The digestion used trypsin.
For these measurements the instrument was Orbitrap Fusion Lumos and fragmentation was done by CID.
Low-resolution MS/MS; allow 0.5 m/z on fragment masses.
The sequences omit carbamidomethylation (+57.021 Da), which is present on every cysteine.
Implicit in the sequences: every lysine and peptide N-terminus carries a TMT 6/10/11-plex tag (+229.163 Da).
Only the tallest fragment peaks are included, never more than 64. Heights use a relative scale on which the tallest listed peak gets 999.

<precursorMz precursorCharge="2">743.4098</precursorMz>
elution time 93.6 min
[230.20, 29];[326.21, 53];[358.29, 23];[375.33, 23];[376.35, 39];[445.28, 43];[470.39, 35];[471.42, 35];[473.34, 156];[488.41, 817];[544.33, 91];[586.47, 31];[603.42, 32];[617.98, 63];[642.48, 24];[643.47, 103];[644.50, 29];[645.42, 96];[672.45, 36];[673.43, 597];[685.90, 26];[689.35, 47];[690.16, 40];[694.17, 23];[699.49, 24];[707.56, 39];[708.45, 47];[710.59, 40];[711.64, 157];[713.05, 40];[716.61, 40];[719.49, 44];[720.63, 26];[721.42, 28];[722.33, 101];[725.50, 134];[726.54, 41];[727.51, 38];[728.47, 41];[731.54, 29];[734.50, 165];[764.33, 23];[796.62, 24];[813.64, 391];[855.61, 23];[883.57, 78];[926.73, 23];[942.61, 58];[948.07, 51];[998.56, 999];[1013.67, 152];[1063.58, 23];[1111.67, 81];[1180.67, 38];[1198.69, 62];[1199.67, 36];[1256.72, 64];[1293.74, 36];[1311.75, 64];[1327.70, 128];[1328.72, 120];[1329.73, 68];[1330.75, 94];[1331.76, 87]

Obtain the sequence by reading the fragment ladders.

The precursor, m/z 743.4098 with charge state 2+, has neutral mass 1484.805 Da.

y fragments, read from the C-terminus, starting with one water and one proton (19.018):
y(n) 375.33: +356.31 = a gap (residues unknown)
y(n) 488.41: +113.08 = L/I
y(n) 603.42: +115.01 = D
y(n) 716.61: +113.19 = L/I
y(n) 813.64: +97.03 = P
y(n) 942.61: +128.97 = E
y(n) 1013.67: +71.06 = A
What remains between the final y ion and the whole peptide (MH+)? 472.14 = a gap that fits D + Q, or E + N, or G + W, or R + S, after taking off the terminal +229.16 (order open)

b ladder as read from the N-terminus, with a proton (1.007) as the base:
b(n) 473.34: +472.33 = a gap that fits D + Q, or E + N, or G + W, or R + S, after taking off the terminal +229.16 (order open)
b(n) 544.33: +70.99 = A
b(n) 673.43: +129.10 = E
b(n) 883.57: +210.14 = a gap that fits L/I + P (order open)
b(n) 998.56: +114.99 = D
b(n) 1111.67: +113.11 = L/I
b(n) 1198.69: +87.02 = S
b(n) 1311.75: +113.06 = L/I
From the last b ion up to MH+ less water: 156.05 = R

What the steps support is {472.33}AEPLDLSLR; they leave the rest open. Read L as L or I.

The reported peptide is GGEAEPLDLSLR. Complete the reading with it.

The gap of 472.33 is [TMT6plex]-GGE, calculated 472.248.
Calculated mass 1484.804 Da; observed 1484.805 Da.

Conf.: 0.99
Peak assignments: 326.21 = b2-H2O+, 358.29 = y3-NH3+, 375.33 = y3+, 445.28 = a3+, 470.39 = y4-H2O+, 473.34 = b3+, 488.41 = y4+, 544.33 = b4+, 586.47 = y5-NH3+, 603.42 = y5+, 645.42 = a5+, 673.43 = b5+, 699.49 = y6-NH3+, 716.61 = y6+, 734.50 = prec-H2O++, 796.62 = y7-NH3+, 813.64 = y7+, 883.57 = b7+, 942.61 = y8+, 998.56 = b8+, 1013.67 = y9+, 1111.67 = b9+, 1180.67 = b10-H2O+, 1198.69 = b10+, 1293.74 = b11-H2O+, 1311.75 = b11+